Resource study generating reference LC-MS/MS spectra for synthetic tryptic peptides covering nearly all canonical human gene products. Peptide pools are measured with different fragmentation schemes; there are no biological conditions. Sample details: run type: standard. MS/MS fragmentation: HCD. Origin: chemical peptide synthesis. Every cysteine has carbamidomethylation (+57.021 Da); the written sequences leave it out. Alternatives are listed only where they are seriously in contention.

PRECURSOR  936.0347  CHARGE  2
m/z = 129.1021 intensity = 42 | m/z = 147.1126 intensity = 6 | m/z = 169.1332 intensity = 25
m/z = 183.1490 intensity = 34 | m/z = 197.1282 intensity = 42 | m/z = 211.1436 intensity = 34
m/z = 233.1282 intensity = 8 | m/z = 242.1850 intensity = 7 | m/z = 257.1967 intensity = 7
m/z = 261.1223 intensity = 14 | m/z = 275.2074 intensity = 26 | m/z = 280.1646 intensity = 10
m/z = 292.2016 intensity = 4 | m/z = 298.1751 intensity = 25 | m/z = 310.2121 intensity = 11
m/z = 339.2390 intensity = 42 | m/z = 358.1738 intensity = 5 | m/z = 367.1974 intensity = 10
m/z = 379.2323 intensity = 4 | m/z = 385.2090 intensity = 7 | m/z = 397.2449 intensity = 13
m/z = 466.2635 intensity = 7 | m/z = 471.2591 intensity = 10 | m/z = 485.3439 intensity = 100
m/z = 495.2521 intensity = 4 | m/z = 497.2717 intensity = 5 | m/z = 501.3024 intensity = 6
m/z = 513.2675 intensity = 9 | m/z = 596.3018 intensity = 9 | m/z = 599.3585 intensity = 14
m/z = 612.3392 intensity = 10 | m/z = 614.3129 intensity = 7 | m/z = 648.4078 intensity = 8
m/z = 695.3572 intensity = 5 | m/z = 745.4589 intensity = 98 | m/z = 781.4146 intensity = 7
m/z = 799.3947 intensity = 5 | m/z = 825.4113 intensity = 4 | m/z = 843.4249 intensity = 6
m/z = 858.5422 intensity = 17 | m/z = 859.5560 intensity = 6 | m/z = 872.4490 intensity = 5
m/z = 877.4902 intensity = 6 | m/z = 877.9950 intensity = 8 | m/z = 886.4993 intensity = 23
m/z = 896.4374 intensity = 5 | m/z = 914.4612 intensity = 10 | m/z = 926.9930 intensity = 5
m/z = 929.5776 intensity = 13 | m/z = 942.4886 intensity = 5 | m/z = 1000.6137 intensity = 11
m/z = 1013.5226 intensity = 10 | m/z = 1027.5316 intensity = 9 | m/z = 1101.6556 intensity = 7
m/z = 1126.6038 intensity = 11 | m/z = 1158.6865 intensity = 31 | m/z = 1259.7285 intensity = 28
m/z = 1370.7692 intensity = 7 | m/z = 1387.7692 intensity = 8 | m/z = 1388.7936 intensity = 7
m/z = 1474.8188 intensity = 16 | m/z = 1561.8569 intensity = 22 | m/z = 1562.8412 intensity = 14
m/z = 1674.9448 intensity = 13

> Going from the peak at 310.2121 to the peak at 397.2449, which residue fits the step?
The gap comes to 87.0328. The residue that fits is serine (S), residue mass 87.0320.

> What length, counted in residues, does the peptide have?
18 residues in total.

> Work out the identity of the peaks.
y(1) = 147.1126 | y(2) = 275.2074 | y(4) = 485.3439 | y(5) = 648.4078 | y(6) = 745.4589 | y(7) = 858.5422 | y(8) = 929.5776 | y(9) = 1000.6137 | y(10) = 1101.6556 | y(11) = 1158.6865 | y(12) = 1259.7285 | y(14) = 1474.8188 | y(15) = 1561.8569 | y(16) = 1674.9448 | y(17)^2 = 886.4993 | b(2) = 197.1282 | b(3) = 310.2121 | b(4) = 397.2449 | b(6) = 612.3392 | b(10) = 942.4886 | b(11) = 1013.5226 | b(12) = 1126.6038 | y(1)-18 = 129.1021 | y(2)-18 = 257.1967 | y(13)-17 = 1370.7692 | y(17)-18^2 = 877.4902 | y(17)-17^2 = 877.9950 | b(3)-18 = 292.2016 | b(4)-18 = 379.2323 | b(5)-18 = 466.2635 | a(2) = 169.1332 | int. PL-28 = 183.1490 | int. PL = 211.1436 | int. PY-28 = 233.1282 | int. LK = 242.1850 | int. PY = 261.1223 | int. PLS-18 = 280.1646 | int. PLS = 298.1751 | int. PLK = 339.2390 | int. PYP = 358.1738 | int. PLSS = 385.2090 | int. LPYP = 471.2591 | int. PLSSQ = 513.2675 | int. PYPLK = 599.3585 | int. PLSSQT = 614.3129

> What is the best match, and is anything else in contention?
VPLSSQTGTAALPYPLKK
Match probability: 0.99

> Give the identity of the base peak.
It is y(4) at m/z 485.3439: the last 4 residues (PLKK), charge 1+.

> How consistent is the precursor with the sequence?
The calculated m/z comes out at 936.0355, for an error of -0.8 ppm.

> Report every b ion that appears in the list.
b2, b3, b4, b6, b10, b11 and b12.

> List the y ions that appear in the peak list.
y1, y2, y4, y5, y6, y7, y8, y9, y10, y11, y12, y14, y15, y16 and y17.